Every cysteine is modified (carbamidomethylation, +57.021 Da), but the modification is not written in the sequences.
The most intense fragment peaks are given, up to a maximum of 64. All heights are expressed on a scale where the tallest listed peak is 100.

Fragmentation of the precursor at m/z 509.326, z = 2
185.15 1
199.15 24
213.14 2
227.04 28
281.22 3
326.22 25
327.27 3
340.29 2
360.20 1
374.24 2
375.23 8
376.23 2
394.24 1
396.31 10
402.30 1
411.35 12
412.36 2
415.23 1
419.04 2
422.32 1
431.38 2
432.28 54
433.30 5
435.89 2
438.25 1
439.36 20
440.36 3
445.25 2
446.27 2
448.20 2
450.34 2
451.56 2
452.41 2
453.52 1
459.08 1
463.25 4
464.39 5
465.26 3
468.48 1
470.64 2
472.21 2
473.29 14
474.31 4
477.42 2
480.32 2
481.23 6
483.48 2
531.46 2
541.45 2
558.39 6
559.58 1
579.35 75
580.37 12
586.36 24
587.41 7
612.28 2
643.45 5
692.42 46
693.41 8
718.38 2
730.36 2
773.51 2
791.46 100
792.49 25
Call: LIVLFGSLR
Confidence in the match: 0.99
Close rivals: none
Modified residues: none
Formula: C49H84N12O11
Calculated monoisotopic mass: 1016.6383 Da
Share of listed intensity explained: 83%
Bond coverage: 5 of 8
Protein's organism: Trypanosoma cruzi
Observed mass: 1016.637 Da
Order not fixed by the main ion series: S7-R9
Identified fragments: 375.23 (y_3), 432.28 (y_4), 579.35 (y_5), 692.42 (y_6), 791.46 (y_7), 396.31 (y_7²⁺), 227.04 (b_2), 326.22 (b_3), 439.36 (b_4), 586.36 (b_5), 643.45 (b_6), 199.15 (a_2), 411.35 (a_4), 558.39 (a_5), 376.23 (y_3+i), 433.30 (y_4+i), 440.36 (b_4+i), 580.37 (y_5+i), 587.41 (b_5+i), 693.41 (y_6+i), 792.49 (y_7+i)

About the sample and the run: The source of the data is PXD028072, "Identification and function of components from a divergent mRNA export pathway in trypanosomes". The biological source of the sample is Trypanosoma cruzi Dm28c. Conditions of this sample: strain: Dm28c; genotype: wild type. The enzyme used for digestion was trypsin. Note that the instrument was LTQ Orbitrap XL ETD. Low-resolution MS/MS; allow 0.5 m/z on fragment masses.